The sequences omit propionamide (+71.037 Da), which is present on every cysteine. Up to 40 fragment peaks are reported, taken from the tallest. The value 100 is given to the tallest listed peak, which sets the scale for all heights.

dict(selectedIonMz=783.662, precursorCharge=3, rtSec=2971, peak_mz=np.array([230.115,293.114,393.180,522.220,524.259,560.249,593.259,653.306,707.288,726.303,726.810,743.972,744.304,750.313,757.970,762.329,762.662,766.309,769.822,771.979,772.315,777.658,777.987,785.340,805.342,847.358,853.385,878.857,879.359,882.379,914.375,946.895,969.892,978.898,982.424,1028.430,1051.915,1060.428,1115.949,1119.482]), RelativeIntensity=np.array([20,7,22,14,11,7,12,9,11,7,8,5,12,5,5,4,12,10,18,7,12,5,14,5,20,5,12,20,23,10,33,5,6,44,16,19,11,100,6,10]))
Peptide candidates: {"TQYEAM(ox)ASSNMHEAEEWYR": "99%"}
PTMs: oxidation on M6
Theoretical neutral mass: 2347.9474 Da
Matched intensity: 87%
Bonds covered: 12 of 18
Source protein: Glial fibrillary acidic protein (GFAP, P14136)
Protein's organism: Homo sapiens
Measured neutral mass: 2347.964 Da
Residues whose order the peaks leave open: T1-Q2, S9-M11, A14-E15, W17-R19
Marked peaks: y3 524.259; y4 653.306; y6 853.385; y7 982.424; y8 1119.482; y8^2+ 560.249; y11^2+ 726.303; y12^2+ 769.822; y13^2+ 805.342; y14^2+ 878.857; y15^2+ 914.375; y16^2+ 978.898; y17^2+ 1060.428; y17^3+ 707.288; b2 230.115; b3 393.180; b4 522.220; b5 593.259; y15-64^2+ 882.379; y16-64^2+ 946.895; y16-18^2+ 969.892; y17-64^2+ 1028.430; y17-17^2+ 1051.915; y18-17^2+ 1115.949; prec-64^3+ 762.329; prec-18^3+ 777.658; prec-17^3+ 777.987; int. YE 293.114; y11^2+ 13C 726.810; y14^2+ 13C 879.359

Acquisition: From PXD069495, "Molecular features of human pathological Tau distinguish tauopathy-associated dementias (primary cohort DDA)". Organism: Homo sapiens. The sample: material: cerebral cortex; clinical group: Alzheimer disease; extract: sarkosyl-insoluble fraction. Proteolytic enzyme: trypsin. Instrument used: timsTOF Pro.